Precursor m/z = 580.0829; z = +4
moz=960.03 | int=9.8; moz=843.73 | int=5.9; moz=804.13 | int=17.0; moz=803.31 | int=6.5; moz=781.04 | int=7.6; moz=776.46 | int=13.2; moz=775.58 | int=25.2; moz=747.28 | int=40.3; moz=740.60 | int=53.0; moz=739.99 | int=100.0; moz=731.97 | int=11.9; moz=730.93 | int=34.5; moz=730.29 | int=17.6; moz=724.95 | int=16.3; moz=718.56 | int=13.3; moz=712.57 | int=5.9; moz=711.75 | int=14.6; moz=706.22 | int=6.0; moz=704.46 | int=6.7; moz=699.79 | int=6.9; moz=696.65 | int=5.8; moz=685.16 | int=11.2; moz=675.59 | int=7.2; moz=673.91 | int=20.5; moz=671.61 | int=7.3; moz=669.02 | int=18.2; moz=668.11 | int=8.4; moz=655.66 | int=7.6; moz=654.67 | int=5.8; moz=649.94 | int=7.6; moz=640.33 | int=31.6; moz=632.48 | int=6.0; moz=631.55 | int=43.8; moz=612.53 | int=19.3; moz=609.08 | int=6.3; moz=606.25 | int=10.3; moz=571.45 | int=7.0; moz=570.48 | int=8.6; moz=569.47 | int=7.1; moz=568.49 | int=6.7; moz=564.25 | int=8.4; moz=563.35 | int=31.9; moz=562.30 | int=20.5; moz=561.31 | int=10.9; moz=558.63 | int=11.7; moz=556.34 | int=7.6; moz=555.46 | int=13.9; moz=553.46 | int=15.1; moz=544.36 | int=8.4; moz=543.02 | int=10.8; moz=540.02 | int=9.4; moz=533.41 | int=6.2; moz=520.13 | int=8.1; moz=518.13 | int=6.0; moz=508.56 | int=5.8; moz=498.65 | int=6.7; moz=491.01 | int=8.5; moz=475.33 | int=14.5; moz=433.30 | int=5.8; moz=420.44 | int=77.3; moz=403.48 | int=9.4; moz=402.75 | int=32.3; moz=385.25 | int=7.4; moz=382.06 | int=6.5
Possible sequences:
#1 KGLTPSQIGVLLRDAHGVTQAR (high, 99%)
Molecular formula: C100H173N33O30
Theoretical neutral mass: 2316.3026 Da
Precursor error: -0.1 ppm
Explained intensity: 45%
Bond coverage: 10 of 21
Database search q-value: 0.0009
Source protein: Small ribosomal subunit protein uS15 (RPS13, P05756)
Protein's organism: Saccharomyces cerevisiae
Fragment annotation:
420.44 y8²⁺
475.33 y4
563.35 b16³⁺
612.53 y11²⁺
631.55 y6
632.48 y6 M+1
640.33 y18³⁺
669.02 y12²⁺
711.75 y20³⁺
718.56 y13²⁺
739.99 b14²⁺
747.28 y14²⁺
775.58 b15²⁺
960.03 y18²⁺

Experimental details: Derived from Saccharomyces cerevisiae. The study asks how nitrite-derived reactive nitrogen species impair yeast ethanol fermentation, focusing on tyrosine nitration of pyruvate decarboxylase Pdc1. For proteomics, a SILAC design was used: light-labelled untreated cells and heavy-labelled cells treated with 1 mM acidified nitrite for 1 h were mixed, separated by SDS-PAGE, and the gel slices were digested and analysed to find nitrated or aminotyrosine peptides. The sample: material: whole cells; medium: SD medium pH 4.0 with arginine and lysine; time: 1 h; extract: SDS-PAGE gel slice, trypsin digest; silac mix: light untreated control and heavy 1 mM NaNO2. Digested with trypsin. Tandem mass spectra were obtained on LTQ Orbitrap by means of CID fragmentation. Expect fragment mass errors of up to 0.5 m/z.